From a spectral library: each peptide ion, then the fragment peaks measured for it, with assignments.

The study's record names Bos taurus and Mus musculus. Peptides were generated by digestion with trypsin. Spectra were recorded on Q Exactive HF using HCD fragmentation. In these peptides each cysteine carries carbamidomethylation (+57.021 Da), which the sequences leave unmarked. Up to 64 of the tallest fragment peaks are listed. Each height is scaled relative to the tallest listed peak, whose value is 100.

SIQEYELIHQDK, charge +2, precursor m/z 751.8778
110.072 (6%) = imm(H) / 128.107 (3%) /
129.102 (6%) = y1-H2O / 130.087 (3%) = y1-NH3 /
136.076 (13%) = imm(Y) / 147.113 (6%) = y1 /
155.093 (3%) / 173.129 (100%) = a2 /
175.119 (4%) / 195.077 (3%) /
201.123 (21%) = b2 / 212.103 (3%) /
213.088 (3%) / 230.113 (11%) = int. QE-CO /
240.098 (7%) = int. QE-H2O / 241.082 (6%) /
242.150 (4%) = int. IQ / 251.150 (3%) = int. IH /
258.109 (18%) = int. QE / 262.140 (8%) = y2 /
266.125 (17%) = int. HQ / 293.114 (9%) = int. EY /
329.182 (14%) = b3 / 372.187 (10%) = y3-H2O /
373.172 (12%) = y3-NH3 / 379.208 (5%) = int. IHQ /
381.151 (8%) = int. HQD / 390.199 (13%) = y3 /
399.163 (2%) / 404.145 (8%) /
406.198 (4%) = int. YEL / 421.172 (4%) = int. QEY /
458.223 (6%) = b4 / 492.220 (3%) /
494.232 (3%) / 509.245 (6%) = y4-H2O /
517.229 (3%) / 523.272 (2%) = y8 2+ /
527.166 (3%) / 527.257 (51%) = y4 /
532.203 (3%) / 533.190 (9%) /
535.229 (3%) / 607.324 (3%) /
640.340 (12%) = y5 / 642.818 (9%) = y10-H2O 2+ /
643.311 (12%) = y10-NH3 2+ / 645.284 (3%) /
646.276 (5%) / 736.369 (3%) /
758.368 (2%) / 785.389 (3%) /
864.448 (5%) / 882.467 (12%) = y7 /
895.421 (3%) / 899.426 (3%) /
1028.496 (3%) = y8-NH3 / 1045.534 (18%) = y8 /
1139.503 (3%) / 1156.551 (4%) /
1157.540 (4%) = y9-NH3 / 1174.575 (13%) = y9 /
1285.611 (10%) = y10-NH3 / 1302.634 (5%) = y10
Certainty: confident, 99%

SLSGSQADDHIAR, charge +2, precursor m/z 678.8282
98.090 (6%) / 101.071 (14%) = imm(Q) /
110.072 (10%) = imm(H) / 129.102 (13%) /
138.054 (8%) / 147.113 (7%) /
168.064 (6%) / 173.128 (100%) = a2 /
175.119 (22%) = y1 / 182.081 (6%) /
183.149 (8%) / 194.934 (5%) /
195.075 (8%) / 196.145 (7%) /
197.127 (7%) / 198.086 (7%) = int. SQ-H2O /
201.124 (40%) = b2 / 212.102 (13%) /
216.097 (11%) = int. SQ / 221.428 (6%) /
225.091 (6%) / 225.121 (9%) /
239.067 (6%) / 240.097 (11%) /
242.150 (6%) / 246.156 (17%) = y2 /
257.127 (9%) / 301.802 (10%) /
308.163 (10%) / 353.181 (10%) /
359.242 (9%) = y3 / 360.149 (7%) = int. SGSQ /
370.210 (7%) / 420.188 (11%) /
456.253 (17%) / 482.840 (7%) /
496.299 (38%) = y4 / 578.773 (13%) = y11 2+ /
611.321 (21%) = y5 / 661.333 (7%) /
726.351 (17%) = y6 / 782.406 (8%) /
783.409 (14%) / 797.399 (50%) = y7 /
887.092 (7%) / 925.445 (14%) = y8 /
1012.474 (16%) = y9 / 1031.429 (7%) /
1069.497 (22%) = y10 / 1156.527 (32%) = y11
Certainty: confident, 99%